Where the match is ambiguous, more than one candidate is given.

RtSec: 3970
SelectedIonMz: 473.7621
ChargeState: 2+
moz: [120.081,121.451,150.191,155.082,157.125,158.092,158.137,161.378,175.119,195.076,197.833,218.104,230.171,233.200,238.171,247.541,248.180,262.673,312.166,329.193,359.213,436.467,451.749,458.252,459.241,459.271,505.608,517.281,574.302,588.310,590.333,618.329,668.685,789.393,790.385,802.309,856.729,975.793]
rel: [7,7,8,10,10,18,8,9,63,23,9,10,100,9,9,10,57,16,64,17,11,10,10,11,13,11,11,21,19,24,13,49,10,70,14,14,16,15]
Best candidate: (tmt)-EASTPGR - fairly confident, 85%
PTMs: a TMT 6/10/11-plex tag on the N-terminus
Bonds covered: 4 of 6
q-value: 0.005
Observed mass: 945.510 Da
Order taken from the database: A2-S3, P5-G6
Interpreted peaks: 158.092 = y(1)-NH3 | 175.119 = y(1) | 230.171 = tag ion | 312.166 = y(3)-NH3 | 329.193 = y(3) | 359.213 = b(1) | 517.281 = b(3) | 588.310 = y(6) | 590.333 = a(4) | 618.329 = b(4)

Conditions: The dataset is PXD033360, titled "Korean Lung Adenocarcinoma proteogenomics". The biological material was derived from Homo sapiens. The sample: material: lung tissue; clinical group: never-smoker lung adenocarcinoma without EGFR or ALK alteration; extract: tryptic peptides, high-pH reversed-phase fraction, global proteome; fraction: 9. The digesting enzyme was trypsin. The spectra come from Q Exactive, and fragmentation was by HCD.